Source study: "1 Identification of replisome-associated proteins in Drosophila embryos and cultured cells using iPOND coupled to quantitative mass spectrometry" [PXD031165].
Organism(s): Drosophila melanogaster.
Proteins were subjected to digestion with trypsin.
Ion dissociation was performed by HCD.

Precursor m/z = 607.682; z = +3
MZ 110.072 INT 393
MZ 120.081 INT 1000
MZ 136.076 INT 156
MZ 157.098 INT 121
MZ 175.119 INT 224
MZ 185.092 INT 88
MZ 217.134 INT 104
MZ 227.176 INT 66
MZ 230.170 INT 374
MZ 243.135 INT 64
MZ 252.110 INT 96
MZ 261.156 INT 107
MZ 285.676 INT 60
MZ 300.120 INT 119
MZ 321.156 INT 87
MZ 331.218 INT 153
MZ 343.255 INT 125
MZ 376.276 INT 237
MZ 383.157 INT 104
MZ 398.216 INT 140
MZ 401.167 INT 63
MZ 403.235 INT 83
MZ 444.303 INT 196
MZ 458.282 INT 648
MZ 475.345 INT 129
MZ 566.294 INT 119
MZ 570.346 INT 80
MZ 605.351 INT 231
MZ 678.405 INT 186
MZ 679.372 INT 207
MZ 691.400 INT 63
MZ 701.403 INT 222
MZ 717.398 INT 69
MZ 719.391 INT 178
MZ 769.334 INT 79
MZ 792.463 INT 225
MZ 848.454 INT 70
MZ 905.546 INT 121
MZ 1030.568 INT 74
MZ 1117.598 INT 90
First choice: TK[TMT6plex]EEAQLLLEVYR, 0.99
Molecular formula: C79[13C]4H138N19[15N]O25 | Backbone bonds with an ion: 6 of 12 | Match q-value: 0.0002 | From protein: Putative peptidyl-prolyl cis-trans isomerase dodo (dod, P54353) | Position in protein: 84-96 | Taxon: Drosophila melanogaster | Neutral mass: 1820.024 Da | Order not shown by the fragments: T1-E4, A5-Q6, E10-Y12
Interpreted peaks: 136.08 [Imm-Y] | 175.12 [y1] | 230.17 [whole tag] | 285.68 [b3-H2O++] | 321.16 [y2-NH3] | 566.29 [y4] | 570.35 [b3-H2O] | 679.37 [y5] | 717.40 [b4] | 792.46 [y6] | 905.55 [y7]